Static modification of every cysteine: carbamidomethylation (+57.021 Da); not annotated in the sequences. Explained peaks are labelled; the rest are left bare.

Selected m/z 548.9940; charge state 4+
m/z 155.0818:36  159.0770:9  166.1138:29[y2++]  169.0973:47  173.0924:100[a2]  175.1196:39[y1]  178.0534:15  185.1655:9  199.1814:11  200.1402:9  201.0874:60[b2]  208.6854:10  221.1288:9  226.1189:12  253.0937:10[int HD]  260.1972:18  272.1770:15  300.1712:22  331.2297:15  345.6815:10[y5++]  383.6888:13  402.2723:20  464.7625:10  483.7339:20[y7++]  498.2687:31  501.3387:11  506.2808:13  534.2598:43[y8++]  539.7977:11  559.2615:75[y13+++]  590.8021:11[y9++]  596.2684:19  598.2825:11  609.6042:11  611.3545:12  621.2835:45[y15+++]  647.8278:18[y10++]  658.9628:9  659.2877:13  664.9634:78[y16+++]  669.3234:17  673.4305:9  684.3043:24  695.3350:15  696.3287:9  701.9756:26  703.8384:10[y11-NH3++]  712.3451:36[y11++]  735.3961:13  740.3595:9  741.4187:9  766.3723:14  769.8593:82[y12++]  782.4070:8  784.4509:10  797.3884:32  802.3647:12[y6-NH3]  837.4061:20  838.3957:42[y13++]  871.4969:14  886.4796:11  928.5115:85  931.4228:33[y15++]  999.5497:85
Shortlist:
1. AEMGEHDENITFEETERR, probability 99%
Mods: none
Precursor mass error: +1.3 ppm
Backbone bonds with an ion: 12 of 17
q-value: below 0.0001
Observed mass: 2191.947 Da

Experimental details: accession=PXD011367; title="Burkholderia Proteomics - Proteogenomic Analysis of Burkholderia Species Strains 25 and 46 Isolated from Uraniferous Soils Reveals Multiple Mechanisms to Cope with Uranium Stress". In terms of species, the sample is from Burkholderia sp. H5.7(2011). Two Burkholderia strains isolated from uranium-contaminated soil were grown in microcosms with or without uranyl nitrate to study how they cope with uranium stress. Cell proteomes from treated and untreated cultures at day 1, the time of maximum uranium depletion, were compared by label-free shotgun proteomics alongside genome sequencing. Sample details: strain: SRS-46; genome: SAMN08567954; material: cells; treatment: uranyl nitrate; dose: 1000 µM uranium; time: 1 day; medium: 4 M medium with 0.04% yeast extract. The enzyme used for digestion was trypsin. MS used: Q Exactive.